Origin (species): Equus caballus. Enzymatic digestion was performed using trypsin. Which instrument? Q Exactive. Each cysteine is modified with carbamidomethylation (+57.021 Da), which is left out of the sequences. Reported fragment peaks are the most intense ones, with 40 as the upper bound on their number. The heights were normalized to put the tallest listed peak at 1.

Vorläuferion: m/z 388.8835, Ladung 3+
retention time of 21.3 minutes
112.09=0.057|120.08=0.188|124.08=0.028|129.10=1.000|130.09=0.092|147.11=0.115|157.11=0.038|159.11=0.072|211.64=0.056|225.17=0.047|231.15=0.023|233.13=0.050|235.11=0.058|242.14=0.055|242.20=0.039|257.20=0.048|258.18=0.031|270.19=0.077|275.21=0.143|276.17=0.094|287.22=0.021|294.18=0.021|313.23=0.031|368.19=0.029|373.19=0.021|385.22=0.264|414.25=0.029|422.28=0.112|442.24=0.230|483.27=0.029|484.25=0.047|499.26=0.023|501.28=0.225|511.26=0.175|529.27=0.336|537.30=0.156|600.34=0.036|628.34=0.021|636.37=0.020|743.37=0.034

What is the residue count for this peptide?
Its length is 10 residues.

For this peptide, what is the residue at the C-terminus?
K, that is, lysine.

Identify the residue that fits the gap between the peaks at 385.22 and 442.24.
Delta = 57.02; match: glycine (G) (residue mass 57.02).

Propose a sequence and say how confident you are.
RLDGSVDFKK
How sure: 99%
Other candidates: nothing close

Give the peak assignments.
112.09 imm(R-NH3), 120.08 imm(F), 129.10 y_1-H2O, 130.09 y_1-NH3, 147.11 y_1, 211.64 y_3²⁺, 242.20 a_2, 257.20 y_2-H2O, 258.18 y_2-NH3, 270.19 b_2, 275.21 y_2, 276.17 internal FK, 368.19 b_3-NH3, 385.22 b_3, 414.25 a_4, 422.28 y_3, 442.24 b_4, 501.28 a_5, 511.26 b_5-H2O, 529.27 b_5, 537.30 y_4, 600.34 a_6, 628.34 b_6, 636.37 y_5, 743.37 b_7

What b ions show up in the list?
b2, b3, b4, b5, b6 and b7.

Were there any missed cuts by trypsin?
The peptide has 2, after R1 and K9.

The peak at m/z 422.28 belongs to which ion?
The ion y_3 accounts for m/z 422.28: the last 3 residues (FKK), charge 1+.

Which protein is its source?
Fibrinogen gamma chain (FGG, F6W2Y1), residues 230 to 239.